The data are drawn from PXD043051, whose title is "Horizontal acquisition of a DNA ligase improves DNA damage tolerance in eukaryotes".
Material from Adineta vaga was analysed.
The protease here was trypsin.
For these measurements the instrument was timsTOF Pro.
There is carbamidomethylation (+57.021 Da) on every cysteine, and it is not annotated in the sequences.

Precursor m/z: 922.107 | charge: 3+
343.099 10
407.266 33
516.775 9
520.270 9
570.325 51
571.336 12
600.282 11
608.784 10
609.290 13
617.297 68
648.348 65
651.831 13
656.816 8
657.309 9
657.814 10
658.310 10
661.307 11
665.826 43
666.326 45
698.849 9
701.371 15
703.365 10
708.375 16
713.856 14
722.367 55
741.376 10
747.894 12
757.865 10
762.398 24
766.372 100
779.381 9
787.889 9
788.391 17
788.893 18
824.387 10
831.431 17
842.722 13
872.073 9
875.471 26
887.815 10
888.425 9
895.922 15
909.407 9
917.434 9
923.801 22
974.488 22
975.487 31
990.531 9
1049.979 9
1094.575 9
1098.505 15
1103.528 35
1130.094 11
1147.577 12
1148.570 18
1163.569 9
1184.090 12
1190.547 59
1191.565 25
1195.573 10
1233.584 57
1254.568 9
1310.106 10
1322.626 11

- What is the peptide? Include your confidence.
  NSPHLVNLNEDPLMSECLMYFIK
How sure: 99%

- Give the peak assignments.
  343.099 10 n/a
407.266 33 y3
516.775 9 n/a
520.270 9 n/a
570.325 51 y4
571.336 12 n/a
600.282 11 n/a
608.784 10 b11-NH3(2+)
609.290 13 b11-NH3(2+) isotope
617.297 68 b11(2+)
648.348 65 b6
651.831 13 n/a
656.816 8 b12-H2O(2+)
657.309 9 b12-NH3(2+)
657.814 10 b12-NH3(2+) isotope
658.310 10 b12-NH3(2+) 2nd isotope
661.307 11 y10(2+)
665.826 43 b12(2+)
666.326 45 b12(2+) isotope
698.849 9 n/a
701.371 15 y5
703.365 10 n/a
708.375 16 n/a
713.856 14 b13-NH3(2+)
722.367 55 b13(2+)
741.376 10 n/a
747.894 12 n/a
757.865 10 y12-NH3(2+)
762.398 24 b7
766.372 100 y12(2+)
779.381 9 b14-NH3(2+)
787.889 9 b14(2+)
788.391 17 n/a
788.893 18 n/a
824.387 10 n/a
831.431 17 n/a
842.722 13 n/a
872.073 9 n/a
875.471 26 b8
887.815 10 n/a
888.425 9 n/a
895.922 15 b16(2+)
909.407 9 n/a
917.434 9 n/a
923.801 22 n/a
974.488 22 y7
975.487 31 n/a
990.531 9 n/a
1049.979 9 y17-H2O(2+)
1094.575 9 n/a
1098.505 15 n/a
1103.528 35 y8
1130.094 11 n/a
1147.577 12 n/a
1148.570 18 n/a
1163.569 9 n/a
1184.090 12 n/a
1190.547 59 y9
1191.565 25 n/a
1195.573 10 n/a
1233.584 57 b11
1254.568 9 n/a
1310.106 10 n/a
1322.626 11 n/a

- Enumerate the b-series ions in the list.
  b6, b7, b8, b11, b12, b13, b14 and b16.

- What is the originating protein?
  Kinesin-like protein unc-104 (EDS130_LOCUS10485, A0A814AQ56, Adineta ricciae), residues 498 to 520; it is shared, with other genes numbering 17.

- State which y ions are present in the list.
  y3, y4, y5, y7, y8, y9, y10 and y12.